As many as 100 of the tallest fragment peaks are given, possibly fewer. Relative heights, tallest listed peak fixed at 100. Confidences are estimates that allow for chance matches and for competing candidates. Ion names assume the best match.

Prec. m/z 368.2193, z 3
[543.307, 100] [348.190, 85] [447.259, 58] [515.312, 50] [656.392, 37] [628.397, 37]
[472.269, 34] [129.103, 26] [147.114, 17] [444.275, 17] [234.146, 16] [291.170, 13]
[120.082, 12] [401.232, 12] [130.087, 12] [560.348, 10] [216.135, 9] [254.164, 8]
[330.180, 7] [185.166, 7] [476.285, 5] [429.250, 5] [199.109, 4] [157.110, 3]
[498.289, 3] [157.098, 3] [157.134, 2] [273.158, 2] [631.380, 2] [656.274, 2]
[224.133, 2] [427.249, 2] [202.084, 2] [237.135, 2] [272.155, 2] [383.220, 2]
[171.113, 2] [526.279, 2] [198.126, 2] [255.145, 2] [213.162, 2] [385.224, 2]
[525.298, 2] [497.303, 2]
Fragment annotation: y1 +K 147.114; y2 +S 234.146; y3 +G 291.170; y4 +G 348.190; y5 +V 447.259; y5++ 224.133; y6 +I 560.348; y7 +A 631.380; b2 +RP 254.164; b3 +F 401.232; b4 +A 472.269; b5 +A 543.307; b5++ 272.155; b6 +I 656.392; y1-H2O 129.103; y1-NH3 130.087; y2-H2O 216.135; y3-H2O 273.158; y4-H2O 330.180; y5-H2O 429.250; b2-NH3 237.135; b3-H2O 383.220; b5-H2O 525.298; b5-NH3 526.279; a4 444.275; a5 515.312; a6 628.397; VG internal 157.098; IV-CO internal 185.166; GGS internal 202.084; IV internal 213.162; F immonium 120.082
Match: RPFAAIVGGSK, firm
PTMs: none; Precursor mass error: +6.0 ppm; Bond coverage: 9 of 10; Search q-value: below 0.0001; Neutral mass: 1101.636 Da; Residues whose order the peaks leave open: R1-P2

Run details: The material is from Arabidopsis thaliana. Conditions of this sample: strain: Col-0; genotype: wild type; material: seedlings (cotyledons); treatment: lincomycin; time: 6 days after sowing; extract: soluble protein fraction. The enzyme used for digestion was trypsin. Analysis was carried out on Q Exactive.